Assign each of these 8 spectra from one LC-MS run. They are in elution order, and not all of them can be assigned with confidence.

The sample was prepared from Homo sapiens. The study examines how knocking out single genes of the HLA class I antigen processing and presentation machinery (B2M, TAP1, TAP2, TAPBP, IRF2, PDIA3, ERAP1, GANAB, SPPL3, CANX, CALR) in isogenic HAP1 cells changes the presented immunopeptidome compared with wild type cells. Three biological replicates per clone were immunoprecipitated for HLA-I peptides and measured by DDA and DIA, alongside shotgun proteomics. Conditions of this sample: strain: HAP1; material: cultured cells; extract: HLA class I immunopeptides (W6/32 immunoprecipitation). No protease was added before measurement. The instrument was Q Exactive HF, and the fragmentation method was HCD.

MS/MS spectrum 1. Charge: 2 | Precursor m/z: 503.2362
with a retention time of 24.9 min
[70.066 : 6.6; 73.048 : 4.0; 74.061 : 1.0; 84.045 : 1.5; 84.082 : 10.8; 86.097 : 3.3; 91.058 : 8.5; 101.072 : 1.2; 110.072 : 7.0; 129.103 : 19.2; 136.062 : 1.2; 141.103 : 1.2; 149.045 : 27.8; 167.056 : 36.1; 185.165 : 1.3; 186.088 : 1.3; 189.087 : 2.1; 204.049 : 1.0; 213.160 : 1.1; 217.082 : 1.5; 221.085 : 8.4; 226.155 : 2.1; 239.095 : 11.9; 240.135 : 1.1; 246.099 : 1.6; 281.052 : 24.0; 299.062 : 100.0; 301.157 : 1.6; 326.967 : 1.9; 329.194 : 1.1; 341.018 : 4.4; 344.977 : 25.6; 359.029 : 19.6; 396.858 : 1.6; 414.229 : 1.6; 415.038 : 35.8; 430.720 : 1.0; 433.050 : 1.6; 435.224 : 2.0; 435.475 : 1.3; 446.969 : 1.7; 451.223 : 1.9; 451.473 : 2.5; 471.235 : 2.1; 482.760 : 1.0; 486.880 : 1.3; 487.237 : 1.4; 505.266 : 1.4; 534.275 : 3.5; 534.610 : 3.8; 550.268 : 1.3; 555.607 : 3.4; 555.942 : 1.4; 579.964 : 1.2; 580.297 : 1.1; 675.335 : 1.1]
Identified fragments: nothing assigned
Assignment: no confident match

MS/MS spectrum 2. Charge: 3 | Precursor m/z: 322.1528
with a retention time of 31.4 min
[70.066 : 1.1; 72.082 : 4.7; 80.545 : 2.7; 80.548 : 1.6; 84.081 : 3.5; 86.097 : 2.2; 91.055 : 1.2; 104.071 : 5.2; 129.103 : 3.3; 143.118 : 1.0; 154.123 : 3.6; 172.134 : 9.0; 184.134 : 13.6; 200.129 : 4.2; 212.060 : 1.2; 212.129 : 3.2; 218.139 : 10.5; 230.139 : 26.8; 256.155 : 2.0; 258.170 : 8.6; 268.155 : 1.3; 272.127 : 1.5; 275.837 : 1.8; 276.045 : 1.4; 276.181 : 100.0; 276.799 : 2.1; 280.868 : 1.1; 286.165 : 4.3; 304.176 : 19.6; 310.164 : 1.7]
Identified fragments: nothing assigned
Assignment: no confident match

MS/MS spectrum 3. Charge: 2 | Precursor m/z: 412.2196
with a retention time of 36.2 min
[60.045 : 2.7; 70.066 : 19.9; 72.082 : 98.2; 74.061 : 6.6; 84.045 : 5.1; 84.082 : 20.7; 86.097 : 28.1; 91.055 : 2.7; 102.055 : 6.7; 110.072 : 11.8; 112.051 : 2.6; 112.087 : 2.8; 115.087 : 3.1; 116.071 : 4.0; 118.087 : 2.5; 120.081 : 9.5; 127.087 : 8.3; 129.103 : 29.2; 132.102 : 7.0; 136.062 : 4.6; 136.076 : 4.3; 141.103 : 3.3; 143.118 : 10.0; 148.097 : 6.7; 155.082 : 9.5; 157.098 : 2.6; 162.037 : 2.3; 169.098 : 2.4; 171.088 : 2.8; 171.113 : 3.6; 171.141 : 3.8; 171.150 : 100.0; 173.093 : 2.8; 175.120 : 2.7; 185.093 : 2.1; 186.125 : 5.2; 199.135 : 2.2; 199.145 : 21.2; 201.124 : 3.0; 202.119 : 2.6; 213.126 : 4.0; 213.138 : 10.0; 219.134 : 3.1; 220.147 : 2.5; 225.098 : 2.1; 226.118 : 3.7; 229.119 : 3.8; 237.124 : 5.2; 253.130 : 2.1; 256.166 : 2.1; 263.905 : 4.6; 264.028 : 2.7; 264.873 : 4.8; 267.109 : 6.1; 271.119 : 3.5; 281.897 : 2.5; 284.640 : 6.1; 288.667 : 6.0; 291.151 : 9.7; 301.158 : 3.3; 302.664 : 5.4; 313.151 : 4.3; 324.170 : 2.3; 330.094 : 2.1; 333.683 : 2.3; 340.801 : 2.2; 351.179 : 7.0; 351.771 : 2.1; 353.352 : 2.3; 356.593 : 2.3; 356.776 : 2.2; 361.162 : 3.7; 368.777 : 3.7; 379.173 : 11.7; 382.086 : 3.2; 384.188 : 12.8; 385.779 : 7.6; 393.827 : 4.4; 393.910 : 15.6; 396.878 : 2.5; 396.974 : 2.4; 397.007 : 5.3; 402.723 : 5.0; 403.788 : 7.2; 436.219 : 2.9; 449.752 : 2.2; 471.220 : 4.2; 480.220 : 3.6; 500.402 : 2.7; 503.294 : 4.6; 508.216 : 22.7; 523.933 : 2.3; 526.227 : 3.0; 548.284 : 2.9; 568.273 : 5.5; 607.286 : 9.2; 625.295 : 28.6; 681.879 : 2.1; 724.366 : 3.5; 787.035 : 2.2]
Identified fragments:
y(1) 118.087
y(3) 384.188
y(4) 471.220
y(5) 568.273
y(5)++ 284.640
y(6) 625.295
y(6)++ 313.151
y(7) 724.366
b(2) 199.145
b(3) 256.166
y(2)-H2O 229.119
y(6)-H2O 607.286
a(2) 171.150
internal GP-CO 127.087
internal VG-CO 129.103
internal GP 155.082
internal VG 157.098
internal PS 185.093
internal SH 225.098
internal HE 267.109
internal GPSH 379.173
S immonium 60.045
P immonium 70.066
V immonium 72.082
E-H2O immonium 84.045
E immonium 102.055
H immonium 110.072
Assignment: VVGPSHEV [0.95]
Share of listed intensity explained: 54% | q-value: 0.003 | Protein match: Glutamine and serine-rich protein 1 (QSER1, Q2KHR3)

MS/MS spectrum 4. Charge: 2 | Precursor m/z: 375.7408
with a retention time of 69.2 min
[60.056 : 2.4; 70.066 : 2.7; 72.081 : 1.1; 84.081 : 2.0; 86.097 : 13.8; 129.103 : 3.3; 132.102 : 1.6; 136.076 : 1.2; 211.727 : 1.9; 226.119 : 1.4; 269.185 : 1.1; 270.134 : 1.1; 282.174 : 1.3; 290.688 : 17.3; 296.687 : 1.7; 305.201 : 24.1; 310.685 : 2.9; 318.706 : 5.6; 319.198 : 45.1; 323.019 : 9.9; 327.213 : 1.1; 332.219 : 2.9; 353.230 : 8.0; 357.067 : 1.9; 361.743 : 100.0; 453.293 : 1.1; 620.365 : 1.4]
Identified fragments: nothing assigned
Assignment: no peptide assigned

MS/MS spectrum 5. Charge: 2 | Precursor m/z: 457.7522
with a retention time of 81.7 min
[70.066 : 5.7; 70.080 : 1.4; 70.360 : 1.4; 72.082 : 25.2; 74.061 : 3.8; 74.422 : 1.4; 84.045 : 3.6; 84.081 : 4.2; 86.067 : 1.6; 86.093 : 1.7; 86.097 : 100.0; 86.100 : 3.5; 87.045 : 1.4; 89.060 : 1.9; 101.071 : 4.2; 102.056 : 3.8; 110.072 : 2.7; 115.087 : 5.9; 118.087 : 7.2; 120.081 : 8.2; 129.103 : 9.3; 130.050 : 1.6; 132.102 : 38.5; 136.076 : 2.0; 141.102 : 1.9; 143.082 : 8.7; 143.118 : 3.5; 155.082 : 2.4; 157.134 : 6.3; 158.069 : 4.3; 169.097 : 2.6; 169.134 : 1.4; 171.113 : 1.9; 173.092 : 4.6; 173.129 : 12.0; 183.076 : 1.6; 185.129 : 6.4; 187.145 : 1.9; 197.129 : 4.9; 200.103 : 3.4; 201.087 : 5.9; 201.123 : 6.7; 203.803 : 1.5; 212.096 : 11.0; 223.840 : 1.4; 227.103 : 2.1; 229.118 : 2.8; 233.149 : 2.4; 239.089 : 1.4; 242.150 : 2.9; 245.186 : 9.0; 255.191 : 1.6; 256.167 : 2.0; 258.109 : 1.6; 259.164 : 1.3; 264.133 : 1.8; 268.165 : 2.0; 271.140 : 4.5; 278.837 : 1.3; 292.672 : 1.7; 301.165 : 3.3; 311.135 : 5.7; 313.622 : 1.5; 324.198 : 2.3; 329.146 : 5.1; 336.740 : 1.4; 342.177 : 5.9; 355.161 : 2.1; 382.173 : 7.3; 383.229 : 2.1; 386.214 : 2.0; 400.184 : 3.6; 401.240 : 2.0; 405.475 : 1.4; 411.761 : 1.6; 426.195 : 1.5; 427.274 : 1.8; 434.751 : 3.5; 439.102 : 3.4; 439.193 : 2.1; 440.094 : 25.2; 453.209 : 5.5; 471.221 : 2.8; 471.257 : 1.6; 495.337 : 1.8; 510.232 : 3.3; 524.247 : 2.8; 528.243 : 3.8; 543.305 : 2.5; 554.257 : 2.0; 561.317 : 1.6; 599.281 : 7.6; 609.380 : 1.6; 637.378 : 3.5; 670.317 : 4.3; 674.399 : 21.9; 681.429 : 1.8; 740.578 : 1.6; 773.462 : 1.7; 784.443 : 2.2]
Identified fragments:
y(1) 132.102
y(2) 245.186
b(2) 201.087
b(3) 329.146
b(4) 400.184
b(6) 528.243
b(7) 599.281
b(8) 670.317
b(2)-H2O 183.076
b(3)-H2O 311.135
b(4)-H2O 382.173
b(5)-H2O 439.193
b(6)-H2O 510.232
a(2) 173.092
internal AGA 200.103
internal AAL 256.167
internal AGAA 271.140
E-H2O immonium 84.045
L/I immonium 86.097
Q immonium 101.071
E immonium 102.056
Assignment: AEQAGAAALL [0.98]
Share of listed intensity explained: 42% | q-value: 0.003 | Protein match: Transcription factor SOX-4 (SOX4, Q06945)

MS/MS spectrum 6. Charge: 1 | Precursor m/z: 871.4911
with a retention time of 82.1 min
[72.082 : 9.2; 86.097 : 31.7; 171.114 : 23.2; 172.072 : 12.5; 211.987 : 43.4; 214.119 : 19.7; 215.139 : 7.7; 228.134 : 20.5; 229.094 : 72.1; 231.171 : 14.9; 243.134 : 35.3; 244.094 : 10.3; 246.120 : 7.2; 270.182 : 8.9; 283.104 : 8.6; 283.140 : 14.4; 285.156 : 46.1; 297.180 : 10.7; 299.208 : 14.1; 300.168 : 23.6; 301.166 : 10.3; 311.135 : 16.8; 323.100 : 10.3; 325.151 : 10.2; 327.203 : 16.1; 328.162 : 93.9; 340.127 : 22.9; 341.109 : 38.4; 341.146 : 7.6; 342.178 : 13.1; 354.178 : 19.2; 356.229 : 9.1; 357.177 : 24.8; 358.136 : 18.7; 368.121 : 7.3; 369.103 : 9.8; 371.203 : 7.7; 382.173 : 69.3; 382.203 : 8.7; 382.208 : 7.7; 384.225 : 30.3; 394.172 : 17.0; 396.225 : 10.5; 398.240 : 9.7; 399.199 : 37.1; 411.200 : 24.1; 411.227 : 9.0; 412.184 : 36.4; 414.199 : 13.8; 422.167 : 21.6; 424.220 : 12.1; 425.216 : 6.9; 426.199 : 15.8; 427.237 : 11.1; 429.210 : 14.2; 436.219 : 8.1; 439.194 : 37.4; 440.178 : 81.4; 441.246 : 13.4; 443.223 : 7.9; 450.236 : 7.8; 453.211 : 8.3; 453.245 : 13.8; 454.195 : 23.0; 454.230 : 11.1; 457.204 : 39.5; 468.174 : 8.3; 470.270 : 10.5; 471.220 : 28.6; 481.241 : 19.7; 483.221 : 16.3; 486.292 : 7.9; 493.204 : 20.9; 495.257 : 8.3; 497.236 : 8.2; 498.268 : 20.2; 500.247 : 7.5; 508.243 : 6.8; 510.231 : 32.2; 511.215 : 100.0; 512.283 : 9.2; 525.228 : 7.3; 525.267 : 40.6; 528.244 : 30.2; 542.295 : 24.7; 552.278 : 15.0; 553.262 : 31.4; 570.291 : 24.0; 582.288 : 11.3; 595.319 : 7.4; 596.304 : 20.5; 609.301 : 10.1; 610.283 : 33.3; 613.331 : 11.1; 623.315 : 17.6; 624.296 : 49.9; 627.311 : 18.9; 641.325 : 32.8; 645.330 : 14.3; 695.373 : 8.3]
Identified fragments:
y(2) 231.171
b(2) 243.134
b(3) 357.177
b(4) 414.199
b(5) 471.220
b(6) 570.291
b(7) 641.325
b(5)-H2O 453.211
b(5)-NH3 454.195
b(6)-H2O 552.278
b(6)-NH3 553.262
b(7)-H2O 623.315
b(7)-NH3 624.296
a(2) 215.139
a(5) 443.223
a(6) 542.295
a(7) 613.331
V immonium 72.082
L/I immonium 86.097
Assignment: IENGGVAVL [0.85]; alternatively VGAENVAIV [0.05]
More than one peptide fits the precursor and some of the fragments.
Share of listed intensity explained: 20% | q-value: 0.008 | Protein match: Apoptosis-inducing factor 1, mitochondrial (AIFM1, O95831)

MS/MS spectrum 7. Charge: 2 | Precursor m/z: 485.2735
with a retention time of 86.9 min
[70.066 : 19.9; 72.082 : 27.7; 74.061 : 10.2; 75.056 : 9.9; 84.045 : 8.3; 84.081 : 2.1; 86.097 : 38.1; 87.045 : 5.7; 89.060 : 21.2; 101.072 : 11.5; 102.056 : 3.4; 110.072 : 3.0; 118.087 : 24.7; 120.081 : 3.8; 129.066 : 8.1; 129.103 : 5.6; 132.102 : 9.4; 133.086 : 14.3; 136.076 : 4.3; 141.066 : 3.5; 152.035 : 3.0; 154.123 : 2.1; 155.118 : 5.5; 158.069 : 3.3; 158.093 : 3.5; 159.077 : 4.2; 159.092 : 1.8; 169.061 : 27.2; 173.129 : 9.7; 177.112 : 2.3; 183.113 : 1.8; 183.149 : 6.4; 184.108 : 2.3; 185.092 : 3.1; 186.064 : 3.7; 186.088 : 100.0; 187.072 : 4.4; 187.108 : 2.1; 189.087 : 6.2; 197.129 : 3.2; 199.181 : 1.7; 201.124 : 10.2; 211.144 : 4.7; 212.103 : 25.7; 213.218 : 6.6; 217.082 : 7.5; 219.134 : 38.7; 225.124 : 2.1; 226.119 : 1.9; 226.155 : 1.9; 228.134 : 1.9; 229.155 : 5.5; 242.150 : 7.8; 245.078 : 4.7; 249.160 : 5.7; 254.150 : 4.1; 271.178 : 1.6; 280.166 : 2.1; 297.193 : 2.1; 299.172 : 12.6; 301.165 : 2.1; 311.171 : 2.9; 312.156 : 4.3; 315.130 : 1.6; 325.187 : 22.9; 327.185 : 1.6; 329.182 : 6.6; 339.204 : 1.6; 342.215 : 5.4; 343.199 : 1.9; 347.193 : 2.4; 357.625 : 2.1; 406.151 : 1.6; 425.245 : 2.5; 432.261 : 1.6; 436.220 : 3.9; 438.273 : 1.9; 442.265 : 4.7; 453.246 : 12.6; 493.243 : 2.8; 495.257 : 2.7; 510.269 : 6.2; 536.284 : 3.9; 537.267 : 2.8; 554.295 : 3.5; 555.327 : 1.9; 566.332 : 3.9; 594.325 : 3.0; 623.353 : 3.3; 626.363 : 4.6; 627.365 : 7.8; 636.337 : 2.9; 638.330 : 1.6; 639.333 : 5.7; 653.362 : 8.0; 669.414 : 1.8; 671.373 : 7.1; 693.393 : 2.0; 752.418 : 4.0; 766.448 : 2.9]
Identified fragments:
y(1) 118.087
y(2) 219.134
y(3) 347.193
y(6) 671.373
b(2) 186.088
b(3) 299.172
b(5) 510.269
b(6) 623.353
y(2)-H2O 201.124
y(3)-H2O 329.182
y(4)-H2O 442.265
y(6)-H2O 653.362
y(7)-H2O 766.448
b(2)-NH3 169.061
b(5)-NH3 493.243
a(2) 158.093
a(3) 271.178
internal LP-CO 183.149
internal PN-CO 184.108
internal LP 211.144
internal PN 212.103
internal NL 228.134
internal QL 242.150
internal LPN 325.187
internal QLP 339.204
internal LQT 343.199
internal LPNL 438.273
internal QLPN 453.246
internal PNLQT 554.295
P immonium 70.066
V immonium 72.082
T immonium 74.061
Q-NH3 immonium 84.045
L/I immonium 86.097
Q immonium 101.072
Assignment: GQLPNLQTV [0.95]
Share of listed intensity explained: 63% | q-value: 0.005 | Protein match: Transcription factor Sp3 (SP3, Q02447)

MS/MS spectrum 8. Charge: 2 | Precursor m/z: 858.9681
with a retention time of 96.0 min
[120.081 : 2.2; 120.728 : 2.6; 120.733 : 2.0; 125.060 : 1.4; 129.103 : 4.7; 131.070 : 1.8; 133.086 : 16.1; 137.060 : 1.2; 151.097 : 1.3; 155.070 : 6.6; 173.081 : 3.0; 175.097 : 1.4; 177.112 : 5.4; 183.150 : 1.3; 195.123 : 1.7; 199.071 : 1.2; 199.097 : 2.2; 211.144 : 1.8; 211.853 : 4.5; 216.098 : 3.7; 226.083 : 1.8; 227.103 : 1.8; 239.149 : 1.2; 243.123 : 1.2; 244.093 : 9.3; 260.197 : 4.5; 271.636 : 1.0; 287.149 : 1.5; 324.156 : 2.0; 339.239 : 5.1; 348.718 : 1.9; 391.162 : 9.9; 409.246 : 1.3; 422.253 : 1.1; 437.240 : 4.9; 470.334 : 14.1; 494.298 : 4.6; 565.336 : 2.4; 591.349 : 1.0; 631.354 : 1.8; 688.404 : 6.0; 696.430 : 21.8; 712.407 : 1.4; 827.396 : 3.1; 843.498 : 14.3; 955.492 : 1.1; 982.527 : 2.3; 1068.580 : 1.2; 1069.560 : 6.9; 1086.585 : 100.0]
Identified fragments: nothing assigned
Assignment: no reliable match